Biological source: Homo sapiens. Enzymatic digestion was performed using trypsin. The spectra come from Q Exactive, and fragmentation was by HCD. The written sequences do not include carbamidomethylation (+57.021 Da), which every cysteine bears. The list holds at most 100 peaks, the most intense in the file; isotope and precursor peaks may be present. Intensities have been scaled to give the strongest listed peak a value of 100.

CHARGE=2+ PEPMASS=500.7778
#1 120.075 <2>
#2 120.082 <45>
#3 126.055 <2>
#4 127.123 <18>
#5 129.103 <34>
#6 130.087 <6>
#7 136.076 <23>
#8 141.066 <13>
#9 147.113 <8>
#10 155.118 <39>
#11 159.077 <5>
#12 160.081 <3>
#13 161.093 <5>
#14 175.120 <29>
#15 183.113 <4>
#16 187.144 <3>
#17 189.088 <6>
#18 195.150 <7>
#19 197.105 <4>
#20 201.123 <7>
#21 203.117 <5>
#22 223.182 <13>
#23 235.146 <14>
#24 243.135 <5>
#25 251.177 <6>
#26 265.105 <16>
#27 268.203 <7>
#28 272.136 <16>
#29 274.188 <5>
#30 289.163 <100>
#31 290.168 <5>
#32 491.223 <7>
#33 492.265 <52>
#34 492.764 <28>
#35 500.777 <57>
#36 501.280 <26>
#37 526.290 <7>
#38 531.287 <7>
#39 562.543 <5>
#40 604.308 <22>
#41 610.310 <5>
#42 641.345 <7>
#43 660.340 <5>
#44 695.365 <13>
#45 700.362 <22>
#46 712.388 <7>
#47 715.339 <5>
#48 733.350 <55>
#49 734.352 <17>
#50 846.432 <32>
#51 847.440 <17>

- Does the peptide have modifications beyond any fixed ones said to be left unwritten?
  Yes, as follows: an acetaldehyde adduct on the N-terminus.

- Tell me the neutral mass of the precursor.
  Multiplying (m/z − 1.00728) by 2 gives a neutral mass of 999.541 Da.

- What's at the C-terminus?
  The residue is arginine (R).

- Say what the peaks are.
  175.12 is y1+ +R, 289.16 is y2+ +N, 491.22 is y4+ +SD, 604.31 is y5+ +L, 733.35 is y6+ +E, 846.43 is y7+ +L, 155.12 is b1+ +[+26.0157]-K, 268.20 is b2+ +L, 712.39 is b6+, 272.14 is y2-NH3+, 715.34 is y6-H2O+, 251.18 is b2-NH3+, 695.37 is b6-NH3+, 127.12 is a1+, 492.27 is prec-NH3++, 500.78 is prec++, 183.11 is internal-LS-H2O, 201.12 is internal-LS, 243.14 is internal-LE, 290.17 is y2+ isotope, 492.76 is prec-NH3++ isotope, 501.28 is prec++ isotope, 734.35 is y6+ isotope, 847.44 is y7+ isotope

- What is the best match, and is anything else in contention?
  - [+26.0157]-KLELSDNR 90%

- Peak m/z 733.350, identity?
  m/z 733.350: y6+, the last 6 residues (ELSDNR), charge 1+.

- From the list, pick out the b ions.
  b1, b2 and b6.

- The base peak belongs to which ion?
  The signal at m/z 289.163 corresponds to y2+, namely the last 2 residues (NR), charge 1+.

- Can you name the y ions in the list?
  y1, y2, y4, y5, y6 and y7.